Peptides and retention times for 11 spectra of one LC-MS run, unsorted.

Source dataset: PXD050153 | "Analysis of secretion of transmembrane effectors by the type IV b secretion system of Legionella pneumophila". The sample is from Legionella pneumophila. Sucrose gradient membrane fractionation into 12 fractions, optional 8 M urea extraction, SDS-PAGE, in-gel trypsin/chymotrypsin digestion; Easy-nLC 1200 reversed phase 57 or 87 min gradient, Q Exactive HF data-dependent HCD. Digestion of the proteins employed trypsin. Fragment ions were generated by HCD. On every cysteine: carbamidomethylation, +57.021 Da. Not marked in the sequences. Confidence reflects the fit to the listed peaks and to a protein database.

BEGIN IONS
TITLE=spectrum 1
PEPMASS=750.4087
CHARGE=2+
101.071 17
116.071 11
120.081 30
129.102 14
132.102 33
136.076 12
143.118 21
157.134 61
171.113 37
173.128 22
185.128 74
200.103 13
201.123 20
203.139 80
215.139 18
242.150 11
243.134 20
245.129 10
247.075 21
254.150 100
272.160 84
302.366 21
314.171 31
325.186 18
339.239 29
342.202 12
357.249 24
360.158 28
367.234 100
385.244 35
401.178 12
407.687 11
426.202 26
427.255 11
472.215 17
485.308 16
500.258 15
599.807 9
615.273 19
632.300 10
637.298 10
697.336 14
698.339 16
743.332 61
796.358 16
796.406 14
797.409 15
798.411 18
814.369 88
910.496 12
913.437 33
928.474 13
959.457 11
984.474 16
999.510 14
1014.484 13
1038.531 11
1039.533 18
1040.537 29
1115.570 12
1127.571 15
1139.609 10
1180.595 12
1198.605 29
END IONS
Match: AISLPSSASGGAQAVAL - 99%
Assigned peaks: y1 = 132.102 | y2 = 203.139 | y13 = 1115.570 | b2 = 185.128 | b3 = 272.160 | b4 = 385.244 | b11 = 928.474 | b12 = 999.510 | b13 = 1127.571 | b14 = 1198.605 | b3-H2O = 254.150 | b4-H2O = 367.234 | b14-H2O = 1180.595 | a2 = 157.134 | a4 = 357.249 | int(AV-CO) = 143.118 | int(AV) = 171.113 | int(IS-CO) = 173.128 | int(AQ) = 200.103 | int(IS) = 201.123 | int(AVA) = 242.150 | imm Q = 101.071
RT (min): 37.4

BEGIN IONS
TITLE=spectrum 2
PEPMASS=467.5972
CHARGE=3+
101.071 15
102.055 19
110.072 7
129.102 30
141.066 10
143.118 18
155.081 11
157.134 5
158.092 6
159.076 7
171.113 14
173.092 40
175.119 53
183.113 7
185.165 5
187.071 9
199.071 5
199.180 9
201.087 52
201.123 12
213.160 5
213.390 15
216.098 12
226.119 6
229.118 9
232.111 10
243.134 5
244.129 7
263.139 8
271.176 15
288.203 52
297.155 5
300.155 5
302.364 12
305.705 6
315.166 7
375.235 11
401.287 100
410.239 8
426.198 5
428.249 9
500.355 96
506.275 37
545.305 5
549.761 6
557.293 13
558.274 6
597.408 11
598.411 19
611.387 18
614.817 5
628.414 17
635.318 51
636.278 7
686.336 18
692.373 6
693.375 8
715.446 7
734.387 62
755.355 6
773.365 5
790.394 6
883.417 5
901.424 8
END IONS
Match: ADKIEESQVIIR - 99%
Assigned peaks: y1 = 175.119 | y2 = 288.203 | y3 = 401.287 | y4 = 500.355 | y5 = 628.414 | y6 = 715.446 | b2 = 187.071 | b3 = 315.166 | b4 = 428.249 | b5 = 557.293 | b6 = 686.336 | b7 = 773.365 | b8 = 901.424 | y1-NH3 = 158.092 | y2-NH3 = 271.176 | y5-NH3 = 611.387 | b3-H2O = 297.155 | b4-H2O = 410.239 | b7-H2O = 755.355 | b8-H2O = 883.417 | a2 = 159.076 | int(VI-CO) = 185.165 | int(VI) = 213.160 | int(SQ) = 216.098 | int(IE) = 243.134 | int(DK) = 244.129 | imm Q = 101.071 | imm E = 102.055
RT (min): 19.1

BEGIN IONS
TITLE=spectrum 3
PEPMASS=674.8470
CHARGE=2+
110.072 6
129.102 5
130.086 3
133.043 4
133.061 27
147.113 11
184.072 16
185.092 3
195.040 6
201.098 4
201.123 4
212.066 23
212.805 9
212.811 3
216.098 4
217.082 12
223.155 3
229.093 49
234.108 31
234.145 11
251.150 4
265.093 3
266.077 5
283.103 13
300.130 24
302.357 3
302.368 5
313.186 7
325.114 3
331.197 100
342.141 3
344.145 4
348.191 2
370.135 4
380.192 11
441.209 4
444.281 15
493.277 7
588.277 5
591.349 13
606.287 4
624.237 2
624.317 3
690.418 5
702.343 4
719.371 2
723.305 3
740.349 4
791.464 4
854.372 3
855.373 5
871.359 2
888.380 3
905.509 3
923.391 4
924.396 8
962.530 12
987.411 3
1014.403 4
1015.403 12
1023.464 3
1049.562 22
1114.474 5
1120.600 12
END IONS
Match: NNASGNTVFIPSK - 99%
Assigned peaks: y1 = 147.113 | y2 = 234.145 | y3 = 331.197 | y4 = 444.281 | y5 = 591.349 | y6 = 690.418 | y7 = 791.464 | y8 = 905.509 | y9 = 962.530 | y10 = 1049.562 | y11 = 1120.600 | b2 = 229.093 | b3 = 300.130 | y1-H2O = 129.102 | y1-NH3 = 130.086 | y3-H2O = 313.186 | b2-NH3 = 212.066 | b3-NH3 = 283.103 | b4-NH3 = 370.135 | b9-NH3 = 888.380 | a2 = 201.098 | int(PS) = 185.092 | int(TV) = 201.123 | int(NT) = 216.098 | int(TVF) = 348.191
RT (min): 20.2

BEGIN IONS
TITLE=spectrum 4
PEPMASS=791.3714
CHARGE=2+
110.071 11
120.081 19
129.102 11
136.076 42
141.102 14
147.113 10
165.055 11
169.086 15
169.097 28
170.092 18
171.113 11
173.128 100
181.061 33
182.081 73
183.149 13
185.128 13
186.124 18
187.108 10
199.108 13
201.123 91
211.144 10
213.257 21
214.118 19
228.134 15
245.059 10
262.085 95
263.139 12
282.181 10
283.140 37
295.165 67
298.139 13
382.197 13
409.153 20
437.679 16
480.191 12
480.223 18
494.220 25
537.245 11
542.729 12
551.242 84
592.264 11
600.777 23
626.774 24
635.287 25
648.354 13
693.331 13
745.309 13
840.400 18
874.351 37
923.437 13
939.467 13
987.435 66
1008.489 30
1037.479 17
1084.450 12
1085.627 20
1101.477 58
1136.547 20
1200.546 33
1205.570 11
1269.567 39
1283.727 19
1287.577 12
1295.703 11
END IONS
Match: NM[Oxidation]FAQHELNVSLY - 99%
Assigned peaks: y1 = 182.081 | y2 = 295.165 | y3 = 382.197 | b2 = 262.085 | b3 = 409.153 | b4 = 480.191 | b6 = 745.309 | b7 = 874.351 | b7++ = 437.679 | b8 = 987.435 | b8++ = 494.220 | b9 = 1101.477 | b9++ = 551.242 | b10 = 1200.546 | b10++ = 600.777 | b11 = 1287.577 | b2-NH3 = 245.059 | b8-CH4SO = 923.437 | b9-CH4SO = 1037.479 | b9-NH3 = 1084.450 | b9-NH3++ = 542.729 | b10-CH4SO = 1136.547 | b10-NH3++ = 592.264 | b11-H2O = 1269.567 | b11-H2O++ = 635.287 | int(VS-H2O) = 169.097 | int(SL-CO) = 173.128 | int(NV-CO) = 186.124 | int(VS) = 187.108 | int(SL) = 201.123 | int(NV) = 214.118 | int(LN) = 228.134 | imm H = 110.071 | imm F = 120.081 | imm Y = 136.076
RT (min): 33.3

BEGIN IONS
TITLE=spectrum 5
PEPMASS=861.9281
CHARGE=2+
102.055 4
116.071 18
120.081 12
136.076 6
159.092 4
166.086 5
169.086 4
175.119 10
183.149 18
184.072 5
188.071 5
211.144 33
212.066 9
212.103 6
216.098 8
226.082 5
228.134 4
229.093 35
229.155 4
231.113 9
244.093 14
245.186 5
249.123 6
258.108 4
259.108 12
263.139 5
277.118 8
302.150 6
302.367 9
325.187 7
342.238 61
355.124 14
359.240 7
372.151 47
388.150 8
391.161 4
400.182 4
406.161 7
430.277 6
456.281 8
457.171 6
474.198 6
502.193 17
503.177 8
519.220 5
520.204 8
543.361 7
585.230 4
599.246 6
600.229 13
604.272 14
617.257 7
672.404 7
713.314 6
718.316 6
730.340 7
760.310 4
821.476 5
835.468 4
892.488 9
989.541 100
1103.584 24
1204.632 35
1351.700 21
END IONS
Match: NNE[Methyl]FTNPGYELAALR - 90%
Assigned peaks: y1 = 175.119 | y3 = 359.240 | y4 = 430.277 | y5 = 543.361 | y6 = 672.404 | y7 = 835.468 | y8 = 892.488 | y9 = 989.541 | y10 = 1103.584 | y11 = 1204.632 | y12 = 1351.700 | b2 = 229.093 | b3 = 372.151 | b4 = 519.220 | b2-NH3 = 212.066 | b3-NH3 = 355.124 | b4-NH3 = 502.193 | int(NP) = 212.103 | int(TN) = 216.098 | int(FT-H2O) = 231.113 | int(FT) = 249.123 | int(NE[Methyl]) = 258.108 | imm E = 102.055 | imm F = 120.081 | imm Y = 136.076
RT (min): 39.6

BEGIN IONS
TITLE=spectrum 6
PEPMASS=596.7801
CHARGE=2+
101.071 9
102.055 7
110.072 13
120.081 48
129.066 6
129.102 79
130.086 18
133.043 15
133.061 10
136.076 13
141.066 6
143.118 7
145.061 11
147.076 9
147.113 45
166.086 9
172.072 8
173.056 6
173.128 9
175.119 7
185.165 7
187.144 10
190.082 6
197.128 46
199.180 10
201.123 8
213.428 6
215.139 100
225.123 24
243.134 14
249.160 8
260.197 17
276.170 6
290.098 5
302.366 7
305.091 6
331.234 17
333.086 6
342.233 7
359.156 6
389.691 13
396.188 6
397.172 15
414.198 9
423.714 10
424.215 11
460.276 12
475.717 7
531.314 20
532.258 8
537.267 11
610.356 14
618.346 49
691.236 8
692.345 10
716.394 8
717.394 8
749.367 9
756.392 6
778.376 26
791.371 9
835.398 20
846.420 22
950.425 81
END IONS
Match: ELN[Deamidated]GCSAEALK - 99%
Assigned peaks: y1 = 147.113 | y2 = 260.197 | y3 = 331.234 | y4 = 460.276 | y5 = 531.314 | y6 = 618.346 | y7 = 778.376 | y7++ = 389.691 | y8 = 835.398 | y9 = 950.425 | y9++ = 475.717 | y10++ = 532.258 | b2 = 243.134 | y1-H2O = 129.102 | y1-NH3 = 130.086 | b2-H2O = 225.123 | b4-H2O = 397.172 | a1 = 102.055 | a2 = 215.139 | int(N[Deamidated]G-CO) = 145.061 | int(N[Deamidated]G) = 173.056 | int(GCS) = 305.091 | int(N[Deamidated]GC) = 333.086 | int(SAEA) = 359.156 | imm C(cam) = 133.043
RT (min): 16.1

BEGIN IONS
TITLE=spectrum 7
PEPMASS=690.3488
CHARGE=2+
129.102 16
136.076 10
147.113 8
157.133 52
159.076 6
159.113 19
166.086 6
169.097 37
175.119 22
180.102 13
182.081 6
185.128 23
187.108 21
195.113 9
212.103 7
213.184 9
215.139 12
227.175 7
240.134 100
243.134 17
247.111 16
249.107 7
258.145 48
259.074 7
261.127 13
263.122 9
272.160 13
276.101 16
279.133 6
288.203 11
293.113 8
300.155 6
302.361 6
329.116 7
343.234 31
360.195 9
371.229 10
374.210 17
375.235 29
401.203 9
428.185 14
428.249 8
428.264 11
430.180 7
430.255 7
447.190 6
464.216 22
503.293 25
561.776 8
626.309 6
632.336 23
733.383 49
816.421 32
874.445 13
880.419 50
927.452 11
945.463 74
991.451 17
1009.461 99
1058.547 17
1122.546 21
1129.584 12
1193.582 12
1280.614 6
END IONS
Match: VSAIEM[Oxidation]TQ[Deamidated]QSLR - 95%
Assigned peaks: y1 = 175.119 | y2 = 288.203 | y3 = 375.235 | y4 = 503.293 | y5 = 632.336 | y6 = 733.383 | y7 = 880.419 | y8 = 1009.461 | y9 = 1122.546 | y9++ = 561.776 | y10 = 1193.582 | y11 = 1280.614 | b2 = 187.108 | b3 = 258.145 | b4 = 371.229 | y7-CH4SO = 816.421 | y8-CH4SO = 945.463 | y8-H2O = 991.451 | y9-CH4SO = 1058.547 | y10-CH4SO = 1129.584 | b2-H2O = 169.097 | b3-H2O = 240.134 | a2 = 159.113 | a4 = 343.234 | int(AI-CO) = 157.133 | int(SA) = 159.076 | int(AI) = 185.128 | int(IE-CO) = 215.139 | int(IE) = 243.134 | int(SAI) = 272.160 | int(SAIE) = 401.203
RT (min): 22.6

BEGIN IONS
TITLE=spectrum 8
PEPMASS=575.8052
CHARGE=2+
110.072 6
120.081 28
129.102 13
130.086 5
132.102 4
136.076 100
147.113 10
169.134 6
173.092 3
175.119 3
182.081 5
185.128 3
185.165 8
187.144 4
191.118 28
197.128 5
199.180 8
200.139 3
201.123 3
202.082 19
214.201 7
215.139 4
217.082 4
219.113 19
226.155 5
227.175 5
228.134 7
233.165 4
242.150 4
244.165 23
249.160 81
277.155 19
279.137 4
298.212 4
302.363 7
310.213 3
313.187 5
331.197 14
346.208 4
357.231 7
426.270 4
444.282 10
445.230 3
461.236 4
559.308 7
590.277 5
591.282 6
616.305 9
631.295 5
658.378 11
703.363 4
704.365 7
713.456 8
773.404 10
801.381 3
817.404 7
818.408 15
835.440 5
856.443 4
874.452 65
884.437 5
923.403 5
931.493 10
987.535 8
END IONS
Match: YLTDVDLSPK - 99%
Assigned peaks: y1 = 147.113 | y2 = 244.165 | y3 = 331.197 | y4 = 444.282 | y5 = 559.308 | y6 = 658.378 | y7 = 773.404 | y8 = 874.452 | y9 = 987.535 | b2 = 277.155 | y1-H2O = 129.102 | y1-NH3 = 130.086 | y2-H2O = 226.155 | y3-H2O = 313.187 | y4-H2O = 426.270 | y8-H2O = 856.443 | a2 = 249.160 | int(LT-CO) = 187.144 | int(LT-H2O) = 197.128 | int(LS) = 201.123 | int(LT) = 215.139 | int(TD) = 217.082 | imm Y = 136.076
RT (min): 26.2

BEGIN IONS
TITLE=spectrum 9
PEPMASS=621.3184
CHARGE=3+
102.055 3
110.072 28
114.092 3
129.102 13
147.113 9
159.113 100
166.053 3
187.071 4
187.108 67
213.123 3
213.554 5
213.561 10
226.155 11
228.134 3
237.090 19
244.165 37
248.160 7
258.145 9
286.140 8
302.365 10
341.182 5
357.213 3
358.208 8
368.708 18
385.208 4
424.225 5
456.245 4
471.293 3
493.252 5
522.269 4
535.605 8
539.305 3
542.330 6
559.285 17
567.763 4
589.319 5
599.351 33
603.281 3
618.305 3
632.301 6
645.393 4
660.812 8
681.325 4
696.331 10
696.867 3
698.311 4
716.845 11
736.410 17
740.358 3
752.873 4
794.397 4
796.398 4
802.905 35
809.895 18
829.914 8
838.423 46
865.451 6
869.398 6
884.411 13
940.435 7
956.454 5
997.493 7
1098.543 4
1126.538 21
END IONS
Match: SVAPDREEIEHGALNPK - 99%
Assigned peaks: y1 = 147.113 | y2 = 244.165 | y3 = 358.208 | y4 = 471.293 | y5 = 542.330 | y6 = 599.351 | y7 = 736.410 | y7++ = 368.708 | y8 = 865.451 | y12++ = 696.867 | y14++ = 802.905 | y14+++ = 535.605 | y15++ = 838.423 | y15+++ = 559.285 | b2 = 187.108 | b3 = 258.145 | b8 = 884.411 | b9 = 997.493 | b10 = 1126.538 | b11++ = 632.301 | b12++ = 660.812 | b13++ = 696.331 | b14++ = 752.873 | b15++ = 809.895 | y1-H2O = 129.102 | y2-H2O = 226.155 | y3-NH3 = 341.182 | y8-H2O++ = 424.225 | y14-NH3++ = 794.397 | y15-NH3++ = 829.914 | a2 = 159.113 | a10 = 1098.543 | int(LN) = 228.134 | int(PDREEI) = 740.358 | imm E = 102.055 | imm H = 110.072
RT (min): 16.5

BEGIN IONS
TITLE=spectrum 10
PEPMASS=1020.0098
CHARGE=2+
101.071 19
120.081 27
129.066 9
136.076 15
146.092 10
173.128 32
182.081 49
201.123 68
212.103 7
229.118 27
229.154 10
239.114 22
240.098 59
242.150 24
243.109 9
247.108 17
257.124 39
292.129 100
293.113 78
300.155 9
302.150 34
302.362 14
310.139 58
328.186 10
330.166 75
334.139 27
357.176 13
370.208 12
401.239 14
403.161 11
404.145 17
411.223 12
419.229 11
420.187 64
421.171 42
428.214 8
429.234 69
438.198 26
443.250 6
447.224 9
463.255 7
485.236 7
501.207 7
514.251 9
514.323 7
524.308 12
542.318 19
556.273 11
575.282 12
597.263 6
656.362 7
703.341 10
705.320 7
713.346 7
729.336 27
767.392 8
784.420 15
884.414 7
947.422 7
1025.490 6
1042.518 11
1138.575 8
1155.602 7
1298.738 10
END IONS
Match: TVEVINQSNGLFADIQQY - 99%
Assigned peaks: y1 = 182.081 | y2 = 310.139 | y3 = 438.198 | y7 = 884.414 | b2 = 201.123 | b3 = 330.166 | b4 = 429.234 | b5 = 542.318 | b6 = 656.362 | b7 = 784.420 | b10 = 1042.518 | b11 = 1155.602 | y2-H2O = 292.129 | y2-NH3 = 293.113 | y3-H2O = 420.187 | y3-NH3 = 421.171 | b4-H2O = 411.223 | b5-H2O = 524.308 | b7-NH3 = 767.392 | b10-NH3 = 1025.490 | b11-NH3 = 1138.575 | a2 = 173.128 | a4 = 401.239 | a5 = 514.323 | int(VE) = 229.118 | int(IQ) = 242.150 | int(NQ) = 243.109 | int(QQ) = 257.124 | int(ADI) = 300.155 | int(VEV) = 328.186 | int(FAD) = 334.139 | int(DIQ) = 357.176 | int(IQQ) = 370.208 | int(ADIQ) = 428.214 | int(LFAD) = 447.224 | int(DIQQ) = 485.236 | imm Q = 101.071 | imm F = 120.081 | imm Y = 136.076
RT (min): 47.7

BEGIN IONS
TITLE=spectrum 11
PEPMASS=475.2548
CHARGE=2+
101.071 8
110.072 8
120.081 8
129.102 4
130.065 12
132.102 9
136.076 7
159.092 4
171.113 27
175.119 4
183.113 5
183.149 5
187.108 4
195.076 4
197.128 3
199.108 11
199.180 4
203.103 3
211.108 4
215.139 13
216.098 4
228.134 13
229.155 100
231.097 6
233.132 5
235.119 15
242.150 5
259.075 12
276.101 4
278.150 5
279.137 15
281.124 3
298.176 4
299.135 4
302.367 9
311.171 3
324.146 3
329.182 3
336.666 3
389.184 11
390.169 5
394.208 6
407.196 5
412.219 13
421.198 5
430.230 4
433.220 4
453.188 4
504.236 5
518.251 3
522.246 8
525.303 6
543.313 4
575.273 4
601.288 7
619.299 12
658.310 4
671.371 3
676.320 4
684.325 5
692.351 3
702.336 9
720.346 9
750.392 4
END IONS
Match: INTTIQM[Oxidation]L - 99%
Assigned peaks: y1 = 132.102 | y2 = 279.137 | y3 = 407.196 | b2 = 228.134 | b3 = 329.182 | b4 = 430.230 | b5 = 543.313 | b6 = 671.371 | y2-CH4SO = 215.139 | y3-H2O = 389.184 | y3-NH3 = 390.169 | b2-NH3 = 211.108 | b3-H2O = 311.171 | b4-H2O = 412.219 | b5-H2O = 525.303 | imm Q = 101.071
RT (min): 27.9